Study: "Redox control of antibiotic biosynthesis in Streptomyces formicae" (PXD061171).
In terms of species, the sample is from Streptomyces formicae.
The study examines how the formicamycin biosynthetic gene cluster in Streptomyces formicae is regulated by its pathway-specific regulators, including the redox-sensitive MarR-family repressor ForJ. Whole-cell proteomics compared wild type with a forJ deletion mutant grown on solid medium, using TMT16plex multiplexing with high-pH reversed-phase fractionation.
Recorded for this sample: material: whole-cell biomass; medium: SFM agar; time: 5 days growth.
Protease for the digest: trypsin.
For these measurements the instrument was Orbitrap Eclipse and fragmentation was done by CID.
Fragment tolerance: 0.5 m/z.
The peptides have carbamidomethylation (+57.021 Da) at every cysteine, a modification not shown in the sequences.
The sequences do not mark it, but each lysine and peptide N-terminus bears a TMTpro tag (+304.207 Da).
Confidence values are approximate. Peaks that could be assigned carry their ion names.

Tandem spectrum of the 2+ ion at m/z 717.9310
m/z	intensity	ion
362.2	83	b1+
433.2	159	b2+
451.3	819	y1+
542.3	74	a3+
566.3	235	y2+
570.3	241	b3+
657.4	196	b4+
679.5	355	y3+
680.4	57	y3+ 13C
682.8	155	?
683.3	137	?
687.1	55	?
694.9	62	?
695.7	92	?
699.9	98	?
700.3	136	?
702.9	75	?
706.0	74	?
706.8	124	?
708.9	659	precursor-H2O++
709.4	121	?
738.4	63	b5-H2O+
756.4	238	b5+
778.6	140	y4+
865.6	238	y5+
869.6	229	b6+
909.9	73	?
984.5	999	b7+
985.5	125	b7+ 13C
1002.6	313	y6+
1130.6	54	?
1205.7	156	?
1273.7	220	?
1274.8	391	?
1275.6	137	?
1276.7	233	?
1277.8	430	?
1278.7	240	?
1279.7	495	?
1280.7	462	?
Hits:
* GAHSVLDK (confidence 0.99)
Modified residues: only the fixed ones
Monoisotopic mass: 1433.8488 Da
Explained intensity: 57%
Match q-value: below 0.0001
Protein: L-arabinose-binding periplasmic protein AraF (KY5_6183, A0A291QHL6)
Protein positions: 187-194
Organism: Streptomyces formicae
Measured neutral mass: 1433.847 Da
Order not fixed by the main ion series: none